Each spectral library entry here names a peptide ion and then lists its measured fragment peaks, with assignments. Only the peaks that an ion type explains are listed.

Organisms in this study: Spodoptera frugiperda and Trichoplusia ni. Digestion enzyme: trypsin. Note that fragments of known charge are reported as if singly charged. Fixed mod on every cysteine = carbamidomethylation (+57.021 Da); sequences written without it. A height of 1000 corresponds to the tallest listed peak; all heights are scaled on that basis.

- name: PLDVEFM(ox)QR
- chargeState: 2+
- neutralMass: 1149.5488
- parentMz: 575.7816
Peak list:
120.08   58 "F immonium"
175.12   146 "y1"
183.15   1000 "a2"
211.14   220 "b2"
229.12   46 "internal LD"
286.15   103 "y2-NH3"
303.18   48 "y2"
326.17   450 "b3"
386.21   34 "y3-CH4SO"
533.28   180 "y4-CH4SO"
597.28   105 "y4"
662.33   249 "y5-CH4SO"
726.32   133 "y5"
761.39   323 "y6-CH4SO"
825.39   121 "y6"
876.42   835 "y7-CH4SO"
940.42   240 "y7"
989.50   365 "y8-CH4SO"
1053.50   120 "y8"
$$$$
Certainty: secure, 99%

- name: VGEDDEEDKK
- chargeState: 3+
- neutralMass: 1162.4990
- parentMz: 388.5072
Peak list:
129.10   1000 "a2"
130.09   311 "y1-NH3"
147.11   458 "y1"
157.10   66 "b2"
275.21   459 "y2"
302.10   62 "internal GED"
360.10   62 "internal EDD"
382.18   72 "y6++"
390.23   75 "y3"
630.30   72 "y5-H2O"
648.32   73 "y5"
763.35   121 "y6"
878.37   326 "y7"
$$$$
Certainty: secure, 99%

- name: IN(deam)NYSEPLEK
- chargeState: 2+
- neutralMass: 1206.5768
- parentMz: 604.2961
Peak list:
129.10   319 "y1-H2O"
130.09   169 "y1-NH3"
136.08   305 "Y immonium"
147.11   288 "y1"
229.12   200 "b2"
258.14   169 "y2-H2O"
276.16   189 "y2"
468.28   122 "y4-H2O"
486.29   1000 "y4"
702.37   270 "y6"
865.43   215 "y7"
1094.50   308 "y9"
$$$$
Certainty: secure, 99%

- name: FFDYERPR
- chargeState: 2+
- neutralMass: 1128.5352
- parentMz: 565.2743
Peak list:
120.08   1000 "F immonium"
136.08   89 "Y immonium"
158.09   243 "y1-NH3"
175.12   212 "y1"
267.15   231 "a2"
272.17   116 "y2"
703.35   98 "y5-NH3"
720.38   401 "y5"
818.38   159 "y6-NH3"
835.40   94 "y6"
965.45   77 "y7-NH3"
982.47   123 "y7"
1129.54   474 "prec"
$$$$
Certainty: secure, 99%

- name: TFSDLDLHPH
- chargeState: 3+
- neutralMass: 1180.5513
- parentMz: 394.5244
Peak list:
110.07   496 "H immonium"
120.08   827 "F immonium"
156.08   282 "y1"
175.07   332 "internal SD-CO"
185.06   179 "internal SD-H2O"
201.12   158 "internal DL-CO"
203.07   256 "internal SD"
221.13   1000 "a2"
229.12   68 "internal DL"
235.12   456 "y2-H2O"
249.12   64 "b2"
253.13   664 "y2"
366.18   170 "internal DLH"
372.18   68 "y3-H2O"
390.19   65 "y3"
479.26   79 "internal LDLH"
503.27   148 "y4"
618.30   188 "y5"
731.38   76 "y6"
$$$$
Certainty: secure, 99%